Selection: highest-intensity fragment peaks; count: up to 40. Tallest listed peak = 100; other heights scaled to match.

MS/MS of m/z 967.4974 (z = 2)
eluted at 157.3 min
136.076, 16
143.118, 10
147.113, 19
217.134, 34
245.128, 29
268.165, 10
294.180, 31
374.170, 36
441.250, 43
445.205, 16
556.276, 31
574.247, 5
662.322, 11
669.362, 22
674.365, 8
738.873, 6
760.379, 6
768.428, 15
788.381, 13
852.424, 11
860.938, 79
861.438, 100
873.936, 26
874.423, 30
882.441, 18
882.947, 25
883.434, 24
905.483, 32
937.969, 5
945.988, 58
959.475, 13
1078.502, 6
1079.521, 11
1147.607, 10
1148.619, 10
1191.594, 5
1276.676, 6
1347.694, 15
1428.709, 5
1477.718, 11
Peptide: [Carbamyl]-GLPFEAENKHVIDFFK (99%)
Theoretical neutral mass: 1932.9734 Da
Precursor mass error: +3.5 ppm
Source protein: RNA-binding protein 12 (RBM12, Q9NTZ6)
Residues: 436-451
Taxon: Homo sapiens
Residues whose order the peaks leave open: G1-L2, P3-F4, N8-K9
Peak labels:
y1 147.113
y2 294.180
internal PFE 374.170
y3 441.250
internal PFEA 445.205
y4 556.276
internal PFEAE 574.247
y5 669.362
y11++ 674.365
y12++ 738.873
y6 768.428
y14-NH3++ 852.424
y14++ 860.938
y14++ 13C 861.438
y7 905.483
y9 1147.607
y9 13C 1148.619
y10 1276.676
y11 1347.694

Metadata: Biological source: Homo sapiens. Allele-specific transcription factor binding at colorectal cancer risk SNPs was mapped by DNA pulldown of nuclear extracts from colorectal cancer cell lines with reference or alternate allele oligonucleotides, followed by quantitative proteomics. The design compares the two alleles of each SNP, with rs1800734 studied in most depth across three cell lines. The sample: strain: LoVo. Protein cleavage by trypsin. Fragmented using HCD.